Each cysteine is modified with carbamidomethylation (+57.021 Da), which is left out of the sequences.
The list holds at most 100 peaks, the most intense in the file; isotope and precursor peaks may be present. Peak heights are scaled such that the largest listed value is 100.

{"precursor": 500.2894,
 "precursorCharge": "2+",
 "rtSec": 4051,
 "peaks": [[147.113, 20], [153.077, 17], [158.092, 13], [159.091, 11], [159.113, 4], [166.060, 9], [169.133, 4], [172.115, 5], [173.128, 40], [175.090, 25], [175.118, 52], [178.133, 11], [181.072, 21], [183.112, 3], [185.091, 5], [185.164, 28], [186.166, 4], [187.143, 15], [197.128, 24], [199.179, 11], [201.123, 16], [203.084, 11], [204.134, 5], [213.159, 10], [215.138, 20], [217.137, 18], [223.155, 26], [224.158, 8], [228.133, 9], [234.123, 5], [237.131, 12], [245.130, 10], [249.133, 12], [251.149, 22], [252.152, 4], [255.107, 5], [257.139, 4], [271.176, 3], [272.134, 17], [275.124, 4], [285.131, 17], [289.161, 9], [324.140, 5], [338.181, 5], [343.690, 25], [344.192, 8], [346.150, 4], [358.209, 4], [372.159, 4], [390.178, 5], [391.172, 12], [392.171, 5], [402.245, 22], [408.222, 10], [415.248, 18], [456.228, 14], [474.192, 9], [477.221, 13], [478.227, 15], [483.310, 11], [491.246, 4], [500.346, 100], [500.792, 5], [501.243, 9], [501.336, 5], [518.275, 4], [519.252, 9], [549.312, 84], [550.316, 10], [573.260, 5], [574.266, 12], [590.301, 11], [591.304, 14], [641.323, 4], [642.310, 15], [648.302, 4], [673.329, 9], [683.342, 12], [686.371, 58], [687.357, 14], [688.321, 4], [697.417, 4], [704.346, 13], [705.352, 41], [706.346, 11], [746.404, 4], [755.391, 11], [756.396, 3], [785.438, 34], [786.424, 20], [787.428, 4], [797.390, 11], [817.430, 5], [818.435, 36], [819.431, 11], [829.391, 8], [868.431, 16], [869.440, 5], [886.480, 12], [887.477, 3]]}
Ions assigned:
y4 549.312
y5 686.371
y1 175.118
y6 785.438
y5++ 343.690
b2-H2O 197.128
y3 402.245
b2 215.138
y2-NH3 272.134
a2 187.143
y1-NH3 158.092
y7 886.480
y4 iso1 550.316
y2 289.161
y5++ iso1 344.192
internal TVH 338.181
y7 iso1 887.477
Peptide candidates:
#1 ITVHFINR (prob. 0.99)
Mods: none
Chemical formula: C46H74N14O11
Monoisotopic mass: 998.5661 Da
Share of listed intensity explained: 29%
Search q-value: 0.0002
Source protein: Adrenodoxin, mitochondrial (FDX1, P10109)

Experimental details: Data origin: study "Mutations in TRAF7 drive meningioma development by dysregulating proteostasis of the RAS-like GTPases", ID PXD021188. The sample under study is from Homo sapiens. Experimental condition: material: primary meningeal cells; extract: tryptic digest, total proteome. Digestion protease: trypsin. Instrument | Q Exactive HF.